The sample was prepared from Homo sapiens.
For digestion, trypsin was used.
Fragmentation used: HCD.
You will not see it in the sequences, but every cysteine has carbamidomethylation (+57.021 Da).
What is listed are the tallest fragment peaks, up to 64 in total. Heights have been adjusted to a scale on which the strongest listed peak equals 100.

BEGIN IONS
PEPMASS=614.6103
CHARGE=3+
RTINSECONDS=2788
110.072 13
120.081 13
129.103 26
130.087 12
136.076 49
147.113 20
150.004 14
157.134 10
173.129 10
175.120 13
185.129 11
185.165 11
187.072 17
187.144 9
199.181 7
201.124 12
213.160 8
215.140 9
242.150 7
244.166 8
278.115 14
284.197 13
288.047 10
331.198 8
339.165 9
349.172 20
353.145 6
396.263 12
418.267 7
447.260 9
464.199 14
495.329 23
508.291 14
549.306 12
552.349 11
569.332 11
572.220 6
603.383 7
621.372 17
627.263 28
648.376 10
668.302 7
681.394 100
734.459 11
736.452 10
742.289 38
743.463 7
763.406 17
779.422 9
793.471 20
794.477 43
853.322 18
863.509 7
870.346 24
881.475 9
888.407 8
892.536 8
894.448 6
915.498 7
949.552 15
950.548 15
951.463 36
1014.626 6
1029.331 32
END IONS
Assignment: (carb)-ALVSVGEICQDYDSDK, probability 90%
Modified residues: carbamylation on the N-terminus; Calculated monoisotopic mass: 1840.8149 Da; Precursor error: -3.2 ppm; Matched intensity: 25%; Bonds covered: 6 of 15; Protein's organism: Homo sapiens; Neutral mass: 1840.809 Da
Peak annotations: y1 at 147.113, y3 at 349.172, y4 at 464.199, y5 at 627.263, y6 at 742.289, y7 at 870.346, y1-H2O at 129.103, y1-NH3 at 130.087, y7-NH3 at 853.322, imm Y at 136.076